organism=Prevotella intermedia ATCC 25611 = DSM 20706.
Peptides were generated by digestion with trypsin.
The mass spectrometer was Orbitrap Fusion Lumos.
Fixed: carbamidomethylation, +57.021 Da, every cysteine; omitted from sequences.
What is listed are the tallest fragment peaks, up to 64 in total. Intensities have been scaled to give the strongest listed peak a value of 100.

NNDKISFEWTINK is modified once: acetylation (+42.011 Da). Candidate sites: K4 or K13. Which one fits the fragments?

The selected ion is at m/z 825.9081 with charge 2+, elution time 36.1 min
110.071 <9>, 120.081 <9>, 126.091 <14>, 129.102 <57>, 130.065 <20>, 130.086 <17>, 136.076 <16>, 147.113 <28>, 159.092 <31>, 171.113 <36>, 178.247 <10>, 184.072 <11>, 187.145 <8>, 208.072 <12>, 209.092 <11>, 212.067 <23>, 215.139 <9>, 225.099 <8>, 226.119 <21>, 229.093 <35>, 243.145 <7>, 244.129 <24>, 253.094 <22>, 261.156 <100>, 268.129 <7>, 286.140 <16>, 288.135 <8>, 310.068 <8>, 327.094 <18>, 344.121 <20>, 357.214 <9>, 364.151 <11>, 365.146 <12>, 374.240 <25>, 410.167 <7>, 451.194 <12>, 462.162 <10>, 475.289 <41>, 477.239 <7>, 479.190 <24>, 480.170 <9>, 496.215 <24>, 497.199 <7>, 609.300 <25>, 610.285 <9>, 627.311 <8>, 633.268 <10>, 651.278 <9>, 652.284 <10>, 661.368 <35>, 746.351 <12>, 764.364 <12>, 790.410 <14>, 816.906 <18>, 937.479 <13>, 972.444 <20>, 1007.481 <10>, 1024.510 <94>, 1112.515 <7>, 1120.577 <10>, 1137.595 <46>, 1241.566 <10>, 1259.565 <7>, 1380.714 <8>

The peptide is NNDK[Acetyl]ISFEWTINK; the site is K4. Looking at y2 at 261.156, y8 at 1024.510 and y9 at 1137.595, the match is with K4, not with K13.

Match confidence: probable, 90%
Interpreted peaks: 120.081: imm(F) | 126.091: imm(K(ac)-NH3) | 129.102: y1-H2O | 130.086: y1-NH3 | 147.113: y1 | 159.092: imm(W) | 187.145: internal-TI-CO | 212.067: b2-NH3 | 215.139: internal-TI | 229.093: b2 | 243.145: y2-H2O | 244.129: y2-NH3 | 261.156: y2 | 286.140: internal-DK[Acetyl] | 288.135: internal-WT | 327.094: b3-NH3 | 344.121: b3 | 357.214: y3-NH3 | 364.151: internal-SFE | 374.240: y3 | 475.289: y4 | 496.215: b4-H2O | 497.199: b4-NH3 | 609.300: b5-H2O | 610.285: b5-NH3 | 627.311: b5 | 661.368: y5 | 790.410: y6 | 816.906: parent-H2O(2+) | 937.479: y7 | 972.444: b8-H2O | 1007.481: y8-NH3 | 1024.510: y8 | 1120.577: y9-NH3 | 1137.595: y9 | 1259.565: b10-H2O